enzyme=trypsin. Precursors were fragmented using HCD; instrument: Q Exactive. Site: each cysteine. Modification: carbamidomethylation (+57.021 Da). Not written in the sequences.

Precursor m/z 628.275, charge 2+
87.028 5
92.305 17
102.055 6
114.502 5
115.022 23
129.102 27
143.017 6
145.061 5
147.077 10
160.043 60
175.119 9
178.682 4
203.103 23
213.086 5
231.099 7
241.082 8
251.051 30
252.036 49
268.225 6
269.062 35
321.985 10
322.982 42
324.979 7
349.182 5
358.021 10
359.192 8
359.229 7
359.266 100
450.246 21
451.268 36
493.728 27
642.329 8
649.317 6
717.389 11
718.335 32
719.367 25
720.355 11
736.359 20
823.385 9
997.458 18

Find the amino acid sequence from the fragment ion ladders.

The neutral mass is 1254.535 Da for the 2+ precursor at m/z 628.275.

Series: y; read from: C-terminus; start: water plus a proton (19.018):
y1 175.119: +156.101 = R
y3 349.182: +174.063 = tentatively S + S
y 649.317: +300.135 = a gap (could be H + Y, or N + W, in either order)
y 736.359: +87.042 = S
y 823.385: +87.026 = S
y 997.458: +174.073 = tentatively S + S
Remainder from the last y ion to MH+: 258.08 = tentatively E + E

Putting the steps together: <gap 258.08><gap 174.073>SS<gap 300.135><gap 174.063>R. This is not a full sequence.

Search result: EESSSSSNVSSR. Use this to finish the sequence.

Gap 258.08 -> EE (258.085)
Gap 174.073 -> SS (174.064)
Gap 300.135 -> SNV (300.143)
Gap 174.063 -> SS (174.064)
Peptide mass: 1254.532 Da (calculated).

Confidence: 99%
Fragment assignments: [(718.335, "y7-H2O+"), (736.359, "y7+"), (997.458, "y10+"), (823.385, "y8+"), (175.119, "y1+"), (241.082, "b2-H2O+"), (231.099, "a2+"), (102.055, "a1+"), (649.317, "y6+"), (349.182, "y3+")]